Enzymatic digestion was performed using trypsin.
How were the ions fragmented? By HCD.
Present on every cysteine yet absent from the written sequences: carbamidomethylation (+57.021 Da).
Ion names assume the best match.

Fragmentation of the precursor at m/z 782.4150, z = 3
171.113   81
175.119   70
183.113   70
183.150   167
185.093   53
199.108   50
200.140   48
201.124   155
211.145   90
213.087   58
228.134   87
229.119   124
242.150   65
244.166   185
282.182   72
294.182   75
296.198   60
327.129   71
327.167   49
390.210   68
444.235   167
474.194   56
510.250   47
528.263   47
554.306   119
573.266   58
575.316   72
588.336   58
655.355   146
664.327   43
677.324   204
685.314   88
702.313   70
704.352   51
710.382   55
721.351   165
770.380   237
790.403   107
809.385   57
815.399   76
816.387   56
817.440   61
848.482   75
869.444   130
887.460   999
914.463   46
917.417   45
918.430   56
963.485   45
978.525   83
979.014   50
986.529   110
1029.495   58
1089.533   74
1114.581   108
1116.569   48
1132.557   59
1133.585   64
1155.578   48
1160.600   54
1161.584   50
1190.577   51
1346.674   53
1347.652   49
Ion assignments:
  175.12 y1
  390.21 y4
  677.32 y7
  790.40 y8
  887.46 y9
  444.24 y9++
  986.53 y10
  1114.58 y11
  171.11 b2
  869.44 y9-H2O
  655.36 y13-NH3++
  327.13 int. PDN
  573.27 int. PDNFV
  702.31 int. PDNFVE
Suggested sequence: GLFPDNFVELVQVPLGTESGAR
How sure: very likely
PTMs: none; Formula: C106H165N27O33; Intensity explained: 39%; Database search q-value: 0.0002; Neutral mass: 2344.223 Da; Order not fixed by the main ion series: G1-L2, F3-V11, G16-E18, S19-A21